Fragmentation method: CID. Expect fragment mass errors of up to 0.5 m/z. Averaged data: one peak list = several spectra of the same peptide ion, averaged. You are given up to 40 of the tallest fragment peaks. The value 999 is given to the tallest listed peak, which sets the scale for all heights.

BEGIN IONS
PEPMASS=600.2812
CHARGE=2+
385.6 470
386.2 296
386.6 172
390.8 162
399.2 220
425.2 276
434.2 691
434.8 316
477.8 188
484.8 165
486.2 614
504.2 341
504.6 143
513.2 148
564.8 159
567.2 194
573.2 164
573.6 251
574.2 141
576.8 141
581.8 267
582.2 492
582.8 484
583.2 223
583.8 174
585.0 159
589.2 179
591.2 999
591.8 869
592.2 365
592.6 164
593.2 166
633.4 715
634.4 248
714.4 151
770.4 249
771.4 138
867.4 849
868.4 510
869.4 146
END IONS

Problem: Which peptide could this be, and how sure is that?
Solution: SSASPHFSSHR
Assignment confidence: 0.99

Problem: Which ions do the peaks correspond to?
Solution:
y6^2+: 385.6
y3: 399.2
y7^2+: 434.2
y8^2+: 477.8
y4: 486.2
y9^2+ or b10^2+: 513.2
b6: 567.2
precursor-18^2+: 591.2
y5: 633.4
y5 iso1: 634.4
b7: 714.4
y6: 770.4
y6 iso1: 771.4
y7: 867.4
y7 iso1: 868.4

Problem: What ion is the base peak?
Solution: Ion: precursor-18^2+. m/z: 591.2. Corresponds to the whole peptide after loss of water.

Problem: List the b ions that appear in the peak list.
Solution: b6 and b7.